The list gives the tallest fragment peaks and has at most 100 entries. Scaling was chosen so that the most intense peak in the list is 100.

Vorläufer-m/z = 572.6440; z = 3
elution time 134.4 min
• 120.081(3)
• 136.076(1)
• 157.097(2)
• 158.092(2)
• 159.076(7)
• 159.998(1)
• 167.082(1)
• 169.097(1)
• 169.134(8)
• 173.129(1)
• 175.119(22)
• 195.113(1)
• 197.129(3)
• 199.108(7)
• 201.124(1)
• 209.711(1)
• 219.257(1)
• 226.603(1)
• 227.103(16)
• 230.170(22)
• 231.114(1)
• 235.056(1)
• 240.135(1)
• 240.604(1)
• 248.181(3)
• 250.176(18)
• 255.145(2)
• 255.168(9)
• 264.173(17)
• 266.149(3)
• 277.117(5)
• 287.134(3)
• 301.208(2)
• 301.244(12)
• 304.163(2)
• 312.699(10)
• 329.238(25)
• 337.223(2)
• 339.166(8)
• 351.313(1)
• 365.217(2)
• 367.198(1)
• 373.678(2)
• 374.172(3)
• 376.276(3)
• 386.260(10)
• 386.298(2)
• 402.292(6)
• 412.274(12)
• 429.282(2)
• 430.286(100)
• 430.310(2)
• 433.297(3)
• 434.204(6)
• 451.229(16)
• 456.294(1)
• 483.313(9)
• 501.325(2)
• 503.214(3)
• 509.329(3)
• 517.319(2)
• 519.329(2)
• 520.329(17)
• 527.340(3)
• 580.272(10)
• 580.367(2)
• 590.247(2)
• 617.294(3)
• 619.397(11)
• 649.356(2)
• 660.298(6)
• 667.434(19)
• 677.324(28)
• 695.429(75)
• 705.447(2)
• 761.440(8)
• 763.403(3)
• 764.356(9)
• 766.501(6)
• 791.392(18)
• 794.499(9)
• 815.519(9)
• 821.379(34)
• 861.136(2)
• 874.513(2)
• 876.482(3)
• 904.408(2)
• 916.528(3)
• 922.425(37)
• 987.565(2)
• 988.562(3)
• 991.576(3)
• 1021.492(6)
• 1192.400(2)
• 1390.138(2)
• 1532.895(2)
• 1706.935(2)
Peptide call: (+229.16)-VTPPAVTGSPEFER - 0.99
Formula: C74[13C]4H123N18[15N]O24
Error: +0.5 ppm
Cleavages seen: 12 of 13
Protein match: Microsomal glutathione S-transferase 2 (MGST2, Q99735)
Measured neutral mass: 1714.910 Da
Order not shown by the fragments: P4-A5
Fragment matches:
175.12,y1
304.16,y2
451.23,y3
580.27,y4
677.32,y5
339.17,y5²⁺
764.36,y6
821.38,y7
922.43,y8
1021.49,y9
329.24,b1
430.29,b2
527.34,b3
695.43,b5
794.50,b6
158.09,y1-NH3
287.13,y2-NH3
434.20,y3-NH3
660.30,y5-NH3
373.68,y6-H2O²⁺
374.17,y6-NH3²⁺
904.41,y8-H2O
412.27,b2-H2O
509.33,b3-H2O
301.24,a1
402.29,a2
667.43,a5
766.50,a6
159.08,int. TG
169.10,int. PA
173.13,int. VT-CO
195.11,int. PP
199.11,int. TP
201.12,int. VT
227.10,int. PE
266.15,int. PPA
277.12,int. EF
365.22,int. PPAV
367.20,int. TPPA
503.21,int. PEFE
120.08,imm. F
230.17,cleaved tag

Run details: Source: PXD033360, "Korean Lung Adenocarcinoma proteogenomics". Species: Homo sapiens. Conditions of this sample: material: lung tissue; clinical group: never-smoker lung adenocarcinoma without EGFR or ALK alteration; extract: tryptic peptides, high-pH reversed-phase fraction, global proteome; fraction: 11. Digestion: trypsin. Fragmentation was carried out by HCD, with Q Exactive as the instrument.